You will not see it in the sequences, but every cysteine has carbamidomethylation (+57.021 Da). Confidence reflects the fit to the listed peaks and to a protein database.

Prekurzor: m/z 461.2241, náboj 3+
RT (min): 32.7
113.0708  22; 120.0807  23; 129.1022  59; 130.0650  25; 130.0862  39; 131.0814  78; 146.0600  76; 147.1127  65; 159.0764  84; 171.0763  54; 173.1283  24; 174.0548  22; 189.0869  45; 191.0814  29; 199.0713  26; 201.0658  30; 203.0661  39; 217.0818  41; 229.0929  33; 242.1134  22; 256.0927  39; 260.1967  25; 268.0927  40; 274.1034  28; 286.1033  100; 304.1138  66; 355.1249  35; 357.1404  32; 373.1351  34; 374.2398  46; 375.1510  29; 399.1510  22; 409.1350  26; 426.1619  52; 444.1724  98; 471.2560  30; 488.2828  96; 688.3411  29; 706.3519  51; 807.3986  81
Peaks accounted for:
ion	m/z
internal SDT-H2O	286.1033
b(5)-H2O	444.1724
y(4)	488.2828
b(2)	159.0764
y(6)	807.3986
a(2)	131.0814
internal SDT	304.1138
y(1)	147.1127
y(1)-H2O	129.1022
internal TS-H2O	171.0763
y(5)	706.3519
y(3)	374.2398
internal TS	189.0869
internal DT	217.0818
internal SD	203.0661
b(3)-H2O	256.0927
y(1)-NH3	130.0862
internal NN	229.0929
b(4)-H2O	357.1404
y(4)-NH3	471.2560
b(4)	375.1510
b(3)	274.1034
internal DT-H2O	199.0713
y(2)	260.1967
Candidate sequences:
#1 ASDTSITW[Dioxidation]NNLK, 90%
Modified residues: dioxidation on W8; Calculated mass: 1380.6521 Da; Intensity explained: 71%; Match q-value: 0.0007; Residues whose order the peaks leave open: A1-S2, S5-I6

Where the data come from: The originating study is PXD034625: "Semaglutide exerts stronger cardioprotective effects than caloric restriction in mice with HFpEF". Taxon: Mus musculus. The sample: material: blood plasma. The proteins underwent trypsin digestion. The fragments were produced by HCD.